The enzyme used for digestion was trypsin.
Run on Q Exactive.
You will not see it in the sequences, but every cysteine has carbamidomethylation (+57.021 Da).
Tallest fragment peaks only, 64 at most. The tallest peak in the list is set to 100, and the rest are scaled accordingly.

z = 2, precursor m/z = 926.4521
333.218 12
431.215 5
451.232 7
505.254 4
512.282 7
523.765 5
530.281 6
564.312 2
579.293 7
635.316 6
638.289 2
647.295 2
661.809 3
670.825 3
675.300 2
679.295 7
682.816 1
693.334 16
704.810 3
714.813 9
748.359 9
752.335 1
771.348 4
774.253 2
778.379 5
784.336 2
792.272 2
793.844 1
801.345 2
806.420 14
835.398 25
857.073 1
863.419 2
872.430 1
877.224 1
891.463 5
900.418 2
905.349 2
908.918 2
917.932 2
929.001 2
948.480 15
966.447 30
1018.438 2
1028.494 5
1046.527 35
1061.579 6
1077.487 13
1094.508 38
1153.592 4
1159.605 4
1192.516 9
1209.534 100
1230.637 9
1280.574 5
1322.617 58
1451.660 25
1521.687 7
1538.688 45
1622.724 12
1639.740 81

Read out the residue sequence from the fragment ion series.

Neutral precursor mass: 1850.890 Da, from m/z 926.4521 at charge 2+.

y ladder from the C-terminus, baseline water + proton = 19.018:
y(n) 451.232: +432.214 = a stretch of undetermined residues
y(n) 579.293: +128.061 = Q
y(n) 693.334: +114.041 = N
y(n) 806.420: +113.086 = L/I
y(n) 966.447: +160.027 = C(+57.02)
y(n) 1094.508: +128.061 = Q
y(n) 1209.534: +115.026 = D
y(n) 1322.617: +113.083 = L/I
y(n) 1451.660: +129.043 = E
y(n) 1538.688: +87.028 = S
y(n) 1639.740: +101.052 = T
Intact peptide (MH+) less the final y ion: 212.16 = a gap, perhaps L/I + V

Sequence with mass gaps: <212.16>TSELDQCLNQ<432.214>. Any L could be I.

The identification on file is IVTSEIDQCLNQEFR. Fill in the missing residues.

212.16 = IV (calculated 212.152)
432.214 = EFR (calculated 432.212)
Calculated mass 1850.883 Da; observed 1850.890 Da.

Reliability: 99%
Peak identities:
mz,ion
451.23,y3
579.29,y4
693.33,y5
806.42,y6
966.45,y7
1094.51,y8
1209.53,y9
1322.62,y10
661.81,y10(2+)
1451.66,y11
1538.69,y12
1639.74,y13
530.28,b5
1077.49,y8-NH3
1192.52,y9-NH3
1521.69,y12-NH3
1622.72,y13-NH3
917.93,prec-NH3(2+)
431.22,int(TSEI)